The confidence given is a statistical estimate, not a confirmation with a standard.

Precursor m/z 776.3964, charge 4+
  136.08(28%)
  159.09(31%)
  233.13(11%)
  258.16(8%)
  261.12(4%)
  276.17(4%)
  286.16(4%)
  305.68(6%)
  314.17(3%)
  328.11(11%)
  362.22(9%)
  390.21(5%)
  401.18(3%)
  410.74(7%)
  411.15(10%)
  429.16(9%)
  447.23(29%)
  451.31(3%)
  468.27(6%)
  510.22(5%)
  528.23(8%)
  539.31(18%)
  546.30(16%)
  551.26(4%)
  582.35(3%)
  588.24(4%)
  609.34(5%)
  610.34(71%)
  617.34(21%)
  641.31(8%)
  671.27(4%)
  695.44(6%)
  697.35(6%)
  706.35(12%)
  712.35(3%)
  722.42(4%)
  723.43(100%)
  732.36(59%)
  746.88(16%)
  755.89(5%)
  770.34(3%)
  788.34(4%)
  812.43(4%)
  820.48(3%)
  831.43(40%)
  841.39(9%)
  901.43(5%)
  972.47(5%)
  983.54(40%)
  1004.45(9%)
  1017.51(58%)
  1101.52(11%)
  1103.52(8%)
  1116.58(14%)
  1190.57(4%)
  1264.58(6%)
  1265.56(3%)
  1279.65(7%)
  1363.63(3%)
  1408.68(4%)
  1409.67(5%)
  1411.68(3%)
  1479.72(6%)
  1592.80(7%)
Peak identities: 276.17 is y2+, 390.21 is y3+, 447.23 is y4+, 546.30 is y5+, 617.34 is y6+, 732.36 is y7+, 831.43 is y8+, 1017.51 is y9+, 1116.58 is y10+, 1279.65 is y11+, 1408.68 is y12+, 1479.72 is y13+, 1592.80 is y14+, 1190.57 is y21++, 468.27 is b1+, 539.31 is b2+, 610.34 is b3+, 723.43 is b4+, 820.48 is b5+, 983.54 is b6+, 1411.68 is b10+, 258.16 is y2-H2O+, 582.35 is a3+, 695.44 is a4+, 233.13 is int. PY-CO, 261.12 is int. PY, 314.17 is int. LAE, 328.11 is int. PDD, 401.18 is int. WVD, 429.16 is int. PDDT, 528.23 is int. PDDTV, 641.31 is int. PDDTVL, 136.08 is imm. Y, 159.09 is imm. W
Likeliest peptide: (itraq8)-YAALPYPDDTVLAEYVWVDAVGNTR
Posterior probability: 99%
Lower-ranked matches: -
Mods: an iTRAQ 8-plex tag on the N-terminus | Monoisotopic mass: 3101.5653 Da | Share of listed intensity explained: 78% | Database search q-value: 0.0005

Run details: The specimen is from Phaeodactylum tricornutum. Sample conditions: material: cells. Digested with trypsin. Spectra from LTQ Orbitrap Velos.